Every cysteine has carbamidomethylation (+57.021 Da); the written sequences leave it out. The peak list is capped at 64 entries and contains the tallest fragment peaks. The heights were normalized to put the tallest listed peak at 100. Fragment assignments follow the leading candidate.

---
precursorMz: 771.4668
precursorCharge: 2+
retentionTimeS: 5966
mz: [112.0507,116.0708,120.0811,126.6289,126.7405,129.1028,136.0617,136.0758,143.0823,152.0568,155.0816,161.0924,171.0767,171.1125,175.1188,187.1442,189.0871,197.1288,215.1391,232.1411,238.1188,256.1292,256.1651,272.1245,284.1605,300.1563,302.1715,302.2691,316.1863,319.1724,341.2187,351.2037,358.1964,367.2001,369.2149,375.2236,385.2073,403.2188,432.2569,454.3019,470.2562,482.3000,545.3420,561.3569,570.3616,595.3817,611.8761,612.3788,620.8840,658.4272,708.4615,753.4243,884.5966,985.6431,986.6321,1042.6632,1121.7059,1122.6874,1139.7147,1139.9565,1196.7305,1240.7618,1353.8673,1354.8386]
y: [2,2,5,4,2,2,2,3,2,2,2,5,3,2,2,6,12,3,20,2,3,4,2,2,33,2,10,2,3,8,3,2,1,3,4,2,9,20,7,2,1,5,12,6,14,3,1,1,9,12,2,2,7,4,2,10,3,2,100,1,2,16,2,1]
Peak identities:
* 155.0816 = int(PG)
* 161.0924 = a2
* 171.0767 = b2-H2O
* 175.1188 = y1
* 187.1442 = int(TI-CO)
* 189.0871 = b2
* 197.1288 = int(TI-H2O)
* 215.1391 = int(TI)
* 232.1411 = y2
* 238.1188 = int(TPG-H2O)
* 256.1292 = int(TPG)
* 284.1605 = b3-H2O
* 302.1715 = b3
* 316.1863 = int(TIT)
* 319.1724 = y3
* 369.2149 = int(ITPG)
* 375.2236 = a4
* 385.2073 = b4-H2O
* 403.2188 = b4
* 432.2569 = y4
* 482.3000 = int(PGTIL)
* 545.3420 = y5
* 561.3569 = y11-H2O 2+
* 570.3616 = y11 2+
* 595.3817 = int(PGTILI)
* 611.8761 = y12-H2O 2+
* 612.3788 = y12-NH3 2+
* 620.8840 = y12 2+
* 658.4272 = y6
* 884.5966 = y8
* 985.6431 = y9
* 1042.6632 = y10
* 1121.7059 = y11-H2O
* 1122.6874 = y11-NH3
* 1139.7147 = y11
* 1240.7618 = y12
Peptide candidates:
1) STITPGTILILLSGR: secure
Modified residues: none; Elemental formula: C69H124N18O21; Calculated mass: 1540.9188 Da; Intensity explained: 86%; Bonds covered: 12 of 14; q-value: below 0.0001; From protein: 60S ribosomal protein L6 (Esi_0055_0025, D7G468); Residues: 36-50; Precursor neutral mass: 1540.919 Da; Order taken from the database: S1-T2

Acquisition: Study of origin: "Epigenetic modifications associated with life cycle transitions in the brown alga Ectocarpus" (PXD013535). The sample under study is from Ectocarpus siliculosus. Recorded for this sample: strain: Ec32; material: histones from isolated nuclei; extract: acid-extracted histones, SDS-PAGE gel band, protease digest. Digest: trypsin. Spectra were recorded on Q Exactive HF-X using HCD fragmentation.